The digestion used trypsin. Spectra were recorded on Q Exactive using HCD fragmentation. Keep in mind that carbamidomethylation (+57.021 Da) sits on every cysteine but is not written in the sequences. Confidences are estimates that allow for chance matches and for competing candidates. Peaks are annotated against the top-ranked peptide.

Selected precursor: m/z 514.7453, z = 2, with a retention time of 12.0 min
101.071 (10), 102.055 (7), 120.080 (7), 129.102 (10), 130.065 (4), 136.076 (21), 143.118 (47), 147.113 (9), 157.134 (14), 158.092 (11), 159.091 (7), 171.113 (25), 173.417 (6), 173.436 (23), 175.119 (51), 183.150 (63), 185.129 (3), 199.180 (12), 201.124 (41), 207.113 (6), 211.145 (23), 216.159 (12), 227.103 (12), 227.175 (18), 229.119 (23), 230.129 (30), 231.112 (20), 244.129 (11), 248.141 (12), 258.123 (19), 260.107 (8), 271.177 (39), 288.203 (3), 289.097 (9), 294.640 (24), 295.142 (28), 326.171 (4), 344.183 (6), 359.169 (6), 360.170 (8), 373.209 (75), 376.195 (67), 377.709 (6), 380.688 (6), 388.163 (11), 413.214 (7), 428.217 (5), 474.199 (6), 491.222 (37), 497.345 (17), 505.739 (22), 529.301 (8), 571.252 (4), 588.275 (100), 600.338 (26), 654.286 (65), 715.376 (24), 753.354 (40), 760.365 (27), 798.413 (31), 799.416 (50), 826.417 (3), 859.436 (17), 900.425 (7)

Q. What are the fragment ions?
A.
y3 376.195
y5 654.286
y1 175.119
y6 753.354
y4 491.222
precursor-H2O^2 505.739
Imm-Y 136.076
b2-H2O 258.123
a2 248.141
y1-NH3 158.092
a1 101.071
y7 900.425
Imm-F 120.080
y3-NH3 359.169
y4-NH3 474.199

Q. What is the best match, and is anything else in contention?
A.
  QFVYDNSR (prob. 99%)

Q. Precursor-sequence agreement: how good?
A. The calculated value is m/z 514.7434, and the resulting error is +3.6 ppm.

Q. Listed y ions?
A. y1, y3, y4, y5, y6 and y7.